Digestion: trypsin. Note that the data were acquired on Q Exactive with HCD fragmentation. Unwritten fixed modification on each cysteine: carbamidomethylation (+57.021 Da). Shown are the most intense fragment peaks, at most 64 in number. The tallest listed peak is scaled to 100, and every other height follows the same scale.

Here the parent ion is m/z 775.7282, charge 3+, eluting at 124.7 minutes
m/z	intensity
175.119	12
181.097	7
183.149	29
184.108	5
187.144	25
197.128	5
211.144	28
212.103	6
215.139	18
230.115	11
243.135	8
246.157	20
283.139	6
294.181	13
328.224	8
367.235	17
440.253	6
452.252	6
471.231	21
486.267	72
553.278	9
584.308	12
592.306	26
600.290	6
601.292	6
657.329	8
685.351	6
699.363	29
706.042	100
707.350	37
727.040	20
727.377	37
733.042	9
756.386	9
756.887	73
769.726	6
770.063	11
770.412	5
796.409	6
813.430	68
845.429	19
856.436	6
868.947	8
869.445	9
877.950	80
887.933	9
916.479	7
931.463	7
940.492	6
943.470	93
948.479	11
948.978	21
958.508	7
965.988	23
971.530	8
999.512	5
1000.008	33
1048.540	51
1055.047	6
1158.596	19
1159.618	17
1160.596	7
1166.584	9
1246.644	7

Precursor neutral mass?
2324.163 Da, which is the difference m/z − 1.00728 multiplied by 3.

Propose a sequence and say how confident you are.
AGTPLMEIVTEPDIRTPEEAR (confidence 99%)

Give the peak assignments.
175.119 is y1; 183.149 is internal PL-CO; 211.144 is internal PL; 212.103 is b3-H2O; 215.139 is internal EI-CO; 230.115 is b3; 243.135 is internal EI; 246.157 is y2; 440.253 is b5; 471.231 is internal PLME; 486.267 is y8 2+; 553.278 is b6-H2O; 584.308 is internal PLMEI; 592.306 is y10 2+; 601.292 is y5; 699.363 is y18 3+; 707.350 is y12 2+; 733.042 is y19 3+; 756.887 is y13 2+; 769.726 is precursor-H2O 3+; 770.063 is precursor-NH3 3+; 868.947 is y15-H2O 2+; 869.445 is y15-NH3 2+; 877.950 is y15 2+; 943.470 is y16 2+; 971.530 is y8; 1000.008 is y17 2+; 1048.540 is y18 2+; 1166.584 is y10-NH3